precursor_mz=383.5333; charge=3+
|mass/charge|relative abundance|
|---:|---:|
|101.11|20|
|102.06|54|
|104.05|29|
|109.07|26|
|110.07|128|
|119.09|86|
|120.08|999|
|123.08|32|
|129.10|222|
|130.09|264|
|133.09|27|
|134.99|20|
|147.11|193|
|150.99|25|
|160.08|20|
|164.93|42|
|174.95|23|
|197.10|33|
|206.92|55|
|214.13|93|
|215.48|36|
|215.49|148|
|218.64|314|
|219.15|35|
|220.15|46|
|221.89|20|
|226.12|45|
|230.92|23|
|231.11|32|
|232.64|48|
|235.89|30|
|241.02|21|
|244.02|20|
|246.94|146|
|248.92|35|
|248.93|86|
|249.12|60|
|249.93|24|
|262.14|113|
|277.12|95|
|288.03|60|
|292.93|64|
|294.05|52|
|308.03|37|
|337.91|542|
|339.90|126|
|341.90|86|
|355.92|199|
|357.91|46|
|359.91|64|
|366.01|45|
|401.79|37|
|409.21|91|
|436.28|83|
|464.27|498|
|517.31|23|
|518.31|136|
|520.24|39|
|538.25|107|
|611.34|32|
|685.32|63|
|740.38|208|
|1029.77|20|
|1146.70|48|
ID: GRIHFEFDK
ID confidence: secure
Modified residues: none
Formula: C53H77N15O14
Mass error: +0.5 ppm
Protein's organism: Synechocystis sp.
Order not fixed by the main ion series: G1-R2, I3-H4
Identified fragments: 147.11 y1 +K, 262.14 y2 +D, 409.21 y3 +F, 538.25 y4 +E, 685.32 y5 +F, 214.13 b2 +GR, 464.27 b4 +IH, 232.64 b4²⁺, 611.34 b5 +F, 740.38 b6 +E, 129.10 y1-H2O, 130.09 y1-NH3, 520.24 y4-H2O, 197.10 b2-NH3, 436.28 a4, 249.12 internal-FE-CO, 277.12 internal-FE, 101.11 imm K, 102.06 imm E, 110.07 imm H, 120.08 imm F

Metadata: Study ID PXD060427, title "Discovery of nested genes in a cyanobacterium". Source organism: Synechocystis sp. PCC 6803. Experimental condition: strain: PCC 6803; material: cells; genotype: wild type with plasmid pVZ322S expressing Slr1079-3xFLAG; treatment: bait: Slr1079-3xFLAG; time: 24 h after rhamnose induction; medium: CD medium (high-density cultivation); extract: anti-FLAG co-immunoprecipitation eluate. The peptides come from proteins digested with trypsin. MS used: Q Exactive HF. These are deconvoluted peaks, so an ion of higher charge, the precursor included, can appear at its 1+ m/z.